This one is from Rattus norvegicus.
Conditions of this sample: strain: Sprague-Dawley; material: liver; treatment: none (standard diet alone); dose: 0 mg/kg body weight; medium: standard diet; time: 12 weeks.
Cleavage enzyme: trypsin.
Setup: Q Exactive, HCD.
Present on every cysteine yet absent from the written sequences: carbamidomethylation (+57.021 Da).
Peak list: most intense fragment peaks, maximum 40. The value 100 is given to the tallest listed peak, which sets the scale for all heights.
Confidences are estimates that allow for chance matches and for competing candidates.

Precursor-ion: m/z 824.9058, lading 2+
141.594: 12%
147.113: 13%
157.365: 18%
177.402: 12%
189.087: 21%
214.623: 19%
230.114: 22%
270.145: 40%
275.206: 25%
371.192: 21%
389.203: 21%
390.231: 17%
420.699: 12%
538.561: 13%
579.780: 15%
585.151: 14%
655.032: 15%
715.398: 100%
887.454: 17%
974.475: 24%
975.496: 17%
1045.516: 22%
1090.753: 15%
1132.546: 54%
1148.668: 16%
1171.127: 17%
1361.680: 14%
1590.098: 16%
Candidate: STVTQSASGDPEVDKK 0.99
Mods: none
Precursor error: +1.1 ppm
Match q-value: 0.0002
From protein: Eukaryotic translation initiation factor 2A (Eif2a, A0A8I6GH40)
Position in protein: 564-579
Species: Rattus norvegicus
Neutral mass: 1647.797 Da
Residues the ladder does not order: S1-T2, V3-T4, G9-D10, P11-V13
Fragment assignments: y6 at 715.40, y11 at 1132.55, b3-H2O at 270.15, y2 at 275.21, y9 at 974.48, internal TQ at 230.11, y10 at 1045.52, b4 at 389.20, b4-H2O at 371.19, b2 at 189.09, y3 at 390.23, y8 at 887.45, y1 at 147.11